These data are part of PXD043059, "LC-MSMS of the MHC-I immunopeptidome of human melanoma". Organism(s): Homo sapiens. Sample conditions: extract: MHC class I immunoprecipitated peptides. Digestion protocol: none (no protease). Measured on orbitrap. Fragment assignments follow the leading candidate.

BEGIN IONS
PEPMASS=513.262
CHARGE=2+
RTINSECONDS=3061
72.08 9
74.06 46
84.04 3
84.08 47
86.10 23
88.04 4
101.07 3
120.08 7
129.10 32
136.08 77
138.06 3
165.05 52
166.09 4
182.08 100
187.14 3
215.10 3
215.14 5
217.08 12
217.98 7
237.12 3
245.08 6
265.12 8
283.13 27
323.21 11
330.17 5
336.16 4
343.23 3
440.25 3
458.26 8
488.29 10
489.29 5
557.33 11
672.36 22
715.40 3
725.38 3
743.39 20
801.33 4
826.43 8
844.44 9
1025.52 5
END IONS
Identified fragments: 182.08 (y(1) +Y), 283.13 (y(2) +T), 343.23 (b(3) +KTL), 458.26 (b(4) +D), 557.33 (b(5) +V), 672.36 (b(6) +D), 743.39 (b(7) +A), 844.44 (b(8) +T), 265.12 (y(2)-H2O), 336.16 (y(3)-H2O), 440.25 (b(4)-H2O), 826.43 (b(8)-H2O), 715.40 (a(7)), 1025.52 (parent), 187.14 (internal-TL-CO), 215.10 (internal-DV), 215.14 (internal-TL), 330.17 (internal-TLD), 72.08 (immonium V), 74.06 (immonium T), 84.08 (immonium K-NH3), 86.10 (immonium L/I), 88.04 (immonium D), 136.08 (immonium Y)
Possible identities:
* KTLDVDATY (prob. 99%)
Modified residues: none; Formula: C45H72N10O17; Intensity explained: 73%; Measured neutral mass: 1024.509 Da; Order not fixed by the main ion series: K1-L3